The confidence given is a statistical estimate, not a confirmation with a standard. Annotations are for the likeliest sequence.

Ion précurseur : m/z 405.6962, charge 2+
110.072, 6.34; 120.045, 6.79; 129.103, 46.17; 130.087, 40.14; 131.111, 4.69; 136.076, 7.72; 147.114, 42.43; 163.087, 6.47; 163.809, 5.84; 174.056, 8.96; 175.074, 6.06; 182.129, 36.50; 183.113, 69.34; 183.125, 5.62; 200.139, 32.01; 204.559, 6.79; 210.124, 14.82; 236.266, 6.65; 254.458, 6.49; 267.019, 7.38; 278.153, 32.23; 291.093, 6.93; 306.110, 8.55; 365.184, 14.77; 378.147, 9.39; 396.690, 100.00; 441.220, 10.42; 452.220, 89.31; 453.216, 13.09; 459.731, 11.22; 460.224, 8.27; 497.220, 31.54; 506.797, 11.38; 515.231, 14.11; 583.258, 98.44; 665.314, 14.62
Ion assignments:
129.103: y1-H2O
130.087: y1-NH3
147.114: y1
200.139: a2
210.124: b2-H2O
278.153: y2
306.110: internal MSS
365.184: y3
396.690: precursor-H2O^2+
452.220: y4
515.231: b5-H2O
583.258: y5
Plausible peptides:
1) QVMSSMK (99%)
Mods: none | Molecular formula: C32H59N9O11S2 | Monoisotopic mass: 809.3775 Da | Bond coverage: 5 of 6 | Protein match: RUN and FYVE domain-containing protein 1 (RUFY1, Q96T51) | Protein's organism: Homo sapiens | Observed mass: 809.378 Da

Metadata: Source species: Homo sapiens. Fragmentation by HCD.